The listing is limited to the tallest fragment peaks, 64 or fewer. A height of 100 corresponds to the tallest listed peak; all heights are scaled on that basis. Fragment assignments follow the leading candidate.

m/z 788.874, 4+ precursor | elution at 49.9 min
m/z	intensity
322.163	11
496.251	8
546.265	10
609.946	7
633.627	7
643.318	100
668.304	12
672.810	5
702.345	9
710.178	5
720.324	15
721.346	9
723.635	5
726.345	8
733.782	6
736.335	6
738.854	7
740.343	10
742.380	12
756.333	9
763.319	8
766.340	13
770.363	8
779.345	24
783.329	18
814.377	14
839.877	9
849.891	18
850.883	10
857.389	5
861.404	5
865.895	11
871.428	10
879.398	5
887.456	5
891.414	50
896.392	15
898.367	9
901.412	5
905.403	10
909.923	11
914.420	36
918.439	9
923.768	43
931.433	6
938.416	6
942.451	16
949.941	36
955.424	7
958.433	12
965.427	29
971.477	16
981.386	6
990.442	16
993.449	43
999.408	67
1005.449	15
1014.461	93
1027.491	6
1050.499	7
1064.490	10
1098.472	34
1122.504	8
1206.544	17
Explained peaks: y6 at 546.265, y7 at 643.318, y7++ at 322.163, y8 at 742.380, y9 at 871.428, y10 at 942.451, y18++ at 849.891, y28+++ at 891.414, y29+++ at 923.768, b33+++ at 993.449
Peptide: ASGPAPPPASGSPSHRPGTDGEAEAEVPGEAGGR (confidence 0.90)
Modifications: none
Elemental formula: C130H202N42O50
Bond coverage: 9 of 33
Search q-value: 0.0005
Protein match: Uncharacterized protein (BN1205_066820, B9Q7W1)
Residues: 407-440
Precursor neutral mass: 3151.467 Da

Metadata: The study covers Homo sapiens and Toxoplasma gondii RH. Recorded for this sample: strain: RH AP2XII-1 mAID / AP2XI-2 mAID; material: infected human foreskin fibroblast cells; genotype: AP2XII-1 and AP2XI-2 conditional double knockdown (auxin-inducible degron); treatment: indole-3-acetic acid (AP2 depletion); time: 48 h; medium: DMEM with 10% fetal bovine serum. enzyme=trypsin. Measurements were performed with Q Exactive HF as the instrument.